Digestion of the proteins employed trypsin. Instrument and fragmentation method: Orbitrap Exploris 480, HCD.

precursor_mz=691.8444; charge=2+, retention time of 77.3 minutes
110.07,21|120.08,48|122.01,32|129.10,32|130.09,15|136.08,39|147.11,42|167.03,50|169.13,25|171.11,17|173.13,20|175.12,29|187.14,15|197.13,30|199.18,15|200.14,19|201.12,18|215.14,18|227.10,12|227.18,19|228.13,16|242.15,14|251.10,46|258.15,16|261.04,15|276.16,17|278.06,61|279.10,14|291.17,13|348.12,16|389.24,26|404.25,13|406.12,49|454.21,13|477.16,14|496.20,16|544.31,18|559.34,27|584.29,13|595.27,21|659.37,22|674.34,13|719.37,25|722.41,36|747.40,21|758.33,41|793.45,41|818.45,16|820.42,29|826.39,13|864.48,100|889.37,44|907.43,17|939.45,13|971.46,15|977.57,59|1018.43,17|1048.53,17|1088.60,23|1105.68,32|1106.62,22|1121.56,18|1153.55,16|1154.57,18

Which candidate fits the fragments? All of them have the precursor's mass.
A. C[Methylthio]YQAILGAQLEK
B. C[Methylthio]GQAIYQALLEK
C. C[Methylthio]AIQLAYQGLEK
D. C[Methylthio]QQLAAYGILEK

Choice D, C[Methylthio]QQLAAYGILEK.

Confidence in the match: 0.99
Assignments: 122.01 = a1, 129.10 = y1-H2O, 130.09 = y1-NH3, 136.08 = immonium Y, 147.11 = y1, 258.15 = y2-H2O, 261.04 = b2-NH3, 276.16 = y2, 278.06 = b2, 389.24 = y3, 406.12 = b3, 544.31 = y10-H2O^2, 559.34 = y5, 722.41 = y6, 793.45 = y7, 864.48 = y8, 977.57 = y9, 1088.60 = y10-NH3